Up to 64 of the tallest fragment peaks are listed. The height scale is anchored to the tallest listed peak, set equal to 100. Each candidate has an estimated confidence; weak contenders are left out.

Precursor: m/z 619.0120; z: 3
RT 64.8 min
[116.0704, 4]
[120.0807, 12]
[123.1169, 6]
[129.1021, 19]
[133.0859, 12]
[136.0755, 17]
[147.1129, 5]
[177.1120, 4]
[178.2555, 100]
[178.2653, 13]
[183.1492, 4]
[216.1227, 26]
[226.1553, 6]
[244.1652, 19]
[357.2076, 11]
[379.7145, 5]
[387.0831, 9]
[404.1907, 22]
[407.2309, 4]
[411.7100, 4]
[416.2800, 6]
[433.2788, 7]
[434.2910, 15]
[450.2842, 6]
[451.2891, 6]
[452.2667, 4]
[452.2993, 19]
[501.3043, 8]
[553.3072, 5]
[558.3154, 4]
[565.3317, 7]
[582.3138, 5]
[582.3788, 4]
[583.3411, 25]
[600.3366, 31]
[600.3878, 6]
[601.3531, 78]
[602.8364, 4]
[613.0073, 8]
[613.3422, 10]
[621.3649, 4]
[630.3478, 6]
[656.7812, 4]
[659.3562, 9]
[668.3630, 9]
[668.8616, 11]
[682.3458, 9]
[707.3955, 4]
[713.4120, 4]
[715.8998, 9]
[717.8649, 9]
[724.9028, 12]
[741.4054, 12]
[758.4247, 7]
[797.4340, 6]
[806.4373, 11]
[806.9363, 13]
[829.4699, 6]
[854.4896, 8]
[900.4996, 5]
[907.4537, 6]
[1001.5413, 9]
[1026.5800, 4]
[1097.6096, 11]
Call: LGDRWILTAAHTLYPK 0.80; or LGDRWILTAAHTIYPK 0.20
Ion assignments (first sequence):
mz,ion
129.10,y1-H2O
244.17,y2
136.08,immonium Y
806.94,b14 2+ iso1
724.90,b13 2+
741.41,b6
1097.61,b10
668.86,b12 2+ iso1
806.44,b14 2+
613.34,parent-NH3 3+
715.90,b13-H2O 2+
1001.54,y9
659.36,b12-H2O 2+
668.36,b12 2+
854.49,b7
613.01,parent-H2O 3+
758.42,y6
797.43,b14-H2O 2+
829.47,y7
226.16,y2-H2O
900.50,y8
379.71,y6 2+
147.11,y1
1026.58,b9
407.23,y3
621.36,y5
713.41,a6
707.40,y12 2+

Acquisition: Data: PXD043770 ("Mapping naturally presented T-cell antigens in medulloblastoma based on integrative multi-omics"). The analysed material came from Homo sapiens. No digest: the peptides were measured without adding a protease. The instrument was Orbitrap Fusion Lumos, and the fragmentation method was HCD.